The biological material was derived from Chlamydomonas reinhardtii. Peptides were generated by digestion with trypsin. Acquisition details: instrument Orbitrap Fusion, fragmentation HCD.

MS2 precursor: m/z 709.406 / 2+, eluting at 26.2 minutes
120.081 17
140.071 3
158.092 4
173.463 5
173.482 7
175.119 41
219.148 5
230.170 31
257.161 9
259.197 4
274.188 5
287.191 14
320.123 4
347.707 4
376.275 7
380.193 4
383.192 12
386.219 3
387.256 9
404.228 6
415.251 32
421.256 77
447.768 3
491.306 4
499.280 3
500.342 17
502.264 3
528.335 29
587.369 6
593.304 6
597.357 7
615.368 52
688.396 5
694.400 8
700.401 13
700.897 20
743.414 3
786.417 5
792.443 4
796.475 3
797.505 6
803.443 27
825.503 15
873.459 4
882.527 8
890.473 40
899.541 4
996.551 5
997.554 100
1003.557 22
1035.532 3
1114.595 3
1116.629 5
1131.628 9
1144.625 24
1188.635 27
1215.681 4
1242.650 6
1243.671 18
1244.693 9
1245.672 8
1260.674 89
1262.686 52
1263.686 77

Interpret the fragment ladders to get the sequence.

Precursor record: m/z 709.406 | charge 2+ | neutral mass 1416.797 Da.

Take water plus a proton (19.018) as the start and read the y series from the C-terminus:
y1 175.119: +156.101 = R
y2 274.188: +99.069 = V
y3 421.256: +147.068 = F
y5 593.304: +172.048 = a gap that fits D + G (order open)
y7 803.443: +210.139 = a gap that fits L/I + P (order open)
y8 890.473: +87.030 = S
y9 1003.557: +113.084 = L/I
Gap from the last y ion to MH+: 414.25 = a gap that fits A + N, or G + Q, after taking off the terminal +229.16 (order open)

Starting from a proton (1.007), the b series reads from the N-terminus:
b1 287.191: +286.184 = G with the terminal +229.16
b2 415.251: +128.060 = Q
b3 528.335: +113.084 = L/I
b4 615.368: +87.033 = S
b6 825.503: +210.135 = a gap that fits L/I + P (order open)
b7 882.527: +57.024 = G
b8 997.554: +115.027 = D
b9 1144.625: +147.071 = F
Subtracting water and the last b ion from MH+: 255.17 = a gap that fits R + V (order open)

From these steps alone: (+229.16)-GQLS{210.135}GDFVR. Any L could be I.

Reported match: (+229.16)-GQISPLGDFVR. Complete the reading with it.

The gap of 210.135 is PL, calculated 210.137.
The peptide's calculated mass is 1416.793 Da.

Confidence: very high
Peak annotations: [(175.12, "y1+"), (274.19, "y2+"), (421.26, "y3+"), (593.30, "y5+"), (803.44, "y7+"), (890.47, "y8+"), (1003.56, "y9+"), (287.19, "b1+"), (415.25, "b2+"), (528.34, "b3+"), (615.37, "b4+"), (825.50, "b6+"), (882.53, "b7+"), (997.55, "b8+"), (1144.63, "b9+"), (158.09, "y1-NH3+"), (257.16, "y2-NH3+"), (404.23, "y3-NH3+"), (786.42, "y7-NH3+"), (1114.60, "y10-NH3+"), (597.36, "b4-H2O+"), (259.20, "a1+"), (387.26, "a2+"), (500.34, "a3+"), (587.37, "a4+"), (797.51, "a6+"), (1116.63, "a9+"), (700.40, "precursor-H2O++"), (700.90, "precursor-NH3++"), (320.12, "internal-GDF"), (383.19, "internal-PLGD"), (120.08, "imm. F"), (230.17, "intact tag")]